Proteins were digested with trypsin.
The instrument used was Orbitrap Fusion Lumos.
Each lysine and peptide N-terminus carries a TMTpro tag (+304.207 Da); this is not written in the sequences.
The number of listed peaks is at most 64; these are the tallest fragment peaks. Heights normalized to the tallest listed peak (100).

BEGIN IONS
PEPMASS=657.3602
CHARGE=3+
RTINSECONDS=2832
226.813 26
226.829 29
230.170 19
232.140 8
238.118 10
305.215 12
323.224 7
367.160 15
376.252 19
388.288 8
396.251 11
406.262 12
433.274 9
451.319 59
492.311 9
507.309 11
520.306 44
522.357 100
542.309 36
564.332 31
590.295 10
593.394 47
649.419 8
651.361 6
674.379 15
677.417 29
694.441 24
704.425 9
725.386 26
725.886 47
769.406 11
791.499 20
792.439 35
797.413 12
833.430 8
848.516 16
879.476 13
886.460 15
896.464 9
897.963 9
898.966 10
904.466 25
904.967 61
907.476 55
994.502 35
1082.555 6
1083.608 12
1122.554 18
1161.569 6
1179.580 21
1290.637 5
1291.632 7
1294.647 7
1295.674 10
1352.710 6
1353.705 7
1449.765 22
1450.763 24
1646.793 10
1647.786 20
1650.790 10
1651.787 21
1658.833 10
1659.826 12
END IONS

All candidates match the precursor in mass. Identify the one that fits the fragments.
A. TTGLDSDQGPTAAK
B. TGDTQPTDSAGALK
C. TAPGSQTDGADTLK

TTGLDSDQGPTAAK, choice A. Ion types: b and y; matched: 16 for A, 3 for B and 2 for C.

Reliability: 99%
Assignments: 305.215 is intact tag, 396.251 is y5++, 406.262 is b1, 451.319 is y1, 507.309 is b2, 522.357 is y2, 564.332 is b3, 593.394 is y3, 649.419 is a4, 651.361 is parent-H2O+++, 677.417 is b4, 694.441 is y4, 791.499 is y5, 792.439 is b5, 848.516 is y6, 879.476 is b6, 994.502 is b7, 1122.554 is b8, 1161.569 is b9-H2O, 1179.580 is b9